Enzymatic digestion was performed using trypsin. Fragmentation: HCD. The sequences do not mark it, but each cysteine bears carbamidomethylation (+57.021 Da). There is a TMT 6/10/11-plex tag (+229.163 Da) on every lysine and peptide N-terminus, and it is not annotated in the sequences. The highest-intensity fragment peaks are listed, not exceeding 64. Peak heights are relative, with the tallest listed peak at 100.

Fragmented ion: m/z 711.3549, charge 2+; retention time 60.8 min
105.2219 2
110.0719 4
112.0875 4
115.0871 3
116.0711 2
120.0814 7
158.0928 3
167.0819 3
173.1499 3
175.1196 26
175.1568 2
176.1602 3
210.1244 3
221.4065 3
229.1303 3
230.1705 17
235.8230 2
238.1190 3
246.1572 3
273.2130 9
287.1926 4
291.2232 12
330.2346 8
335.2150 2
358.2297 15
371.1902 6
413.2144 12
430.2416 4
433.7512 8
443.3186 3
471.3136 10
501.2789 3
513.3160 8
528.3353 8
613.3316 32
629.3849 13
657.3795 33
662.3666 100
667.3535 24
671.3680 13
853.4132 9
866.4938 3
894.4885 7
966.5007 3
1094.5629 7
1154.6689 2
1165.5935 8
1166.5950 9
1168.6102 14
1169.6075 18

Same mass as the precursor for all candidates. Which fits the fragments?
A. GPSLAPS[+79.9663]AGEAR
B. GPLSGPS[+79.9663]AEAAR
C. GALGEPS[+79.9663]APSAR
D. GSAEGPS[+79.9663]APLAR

Pick C, GALGEPS[+79.9663]APSAR. Matches among the b and y ions: 3 for A, 3 for B, 9 for C and 3 for D.

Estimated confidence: 99%
Interpreted peaks:
R-NH3 immonium: 112.0875
y1-NH3: 158.0928
y1: 175.1196
y2-NH3: 229.1303
tag ion: 230.1705
y2: 246.1572
b1: 287.1926
a2: 330.2346
b2: 358.2297
y4-NH3: 413.2144
y4: 430.2416
a3: 443.3186
b3: 471.3136
y5: 501.2789
b4: 528.3353
a5: 629.3849
b5: 657.3795
precursor-H3PO4(2+): 662.3666
y7-H3PO4: 667.3535
y9-H3PO4: 853.4132
b8-H3PO4: 894.4885
y10-H3PO4: 966.5007